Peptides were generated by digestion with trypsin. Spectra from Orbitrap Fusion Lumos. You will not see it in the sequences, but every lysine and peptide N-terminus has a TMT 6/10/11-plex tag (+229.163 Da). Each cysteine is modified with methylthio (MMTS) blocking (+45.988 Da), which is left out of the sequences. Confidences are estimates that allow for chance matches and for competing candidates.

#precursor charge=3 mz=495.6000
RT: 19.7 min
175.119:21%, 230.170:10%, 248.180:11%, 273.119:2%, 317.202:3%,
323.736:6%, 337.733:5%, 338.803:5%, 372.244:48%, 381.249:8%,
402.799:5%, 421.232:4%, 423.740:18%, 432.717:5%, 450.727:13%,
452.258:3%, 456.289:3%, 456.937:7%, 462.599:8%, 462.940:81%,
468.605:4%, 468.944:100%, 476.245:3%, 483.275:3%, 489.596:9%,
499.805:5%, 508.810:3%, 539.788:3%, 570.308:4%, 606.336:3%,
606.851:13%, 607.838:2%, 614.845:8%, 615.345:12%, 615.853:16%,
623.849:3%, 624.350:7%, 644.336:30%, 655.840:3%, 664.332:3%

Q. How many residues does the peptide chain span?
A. Number of residues: 9.

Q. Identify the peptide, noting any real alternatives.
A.
1. SKS[Phospho]PASVDR (prob. 99%)

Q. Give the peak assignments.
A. 462.940 p-98^3+ | 372.244 b3-98^2+ | 644.336 y6 | 175.119 y1 | 606.851 b8-98^2+ | 230.170 whole tag | 489.596 p-18^3+ | 499.805 b6-98^2+ | 337.733 b2^2+ | 421.232 b3^2+ | 655.840 b8^2+ | 317.202 b1 | 539.788 b6-18^2+ | 476.245 y4 | 456.289 b5-98^2+ | 273.119 y2-17

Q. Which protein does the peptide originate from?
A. Serine/arginine-rich splicing factor 5 (Srsf5, O35326), residues 245 to 253.

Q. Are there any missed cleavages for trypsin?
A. Yes, 1: after K2.

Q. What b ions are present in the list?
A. b1, b2, b3 and b8.

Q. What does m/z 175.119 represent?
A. m/z 175.119 is due to y1, that is, the last residue (R), charge 1+.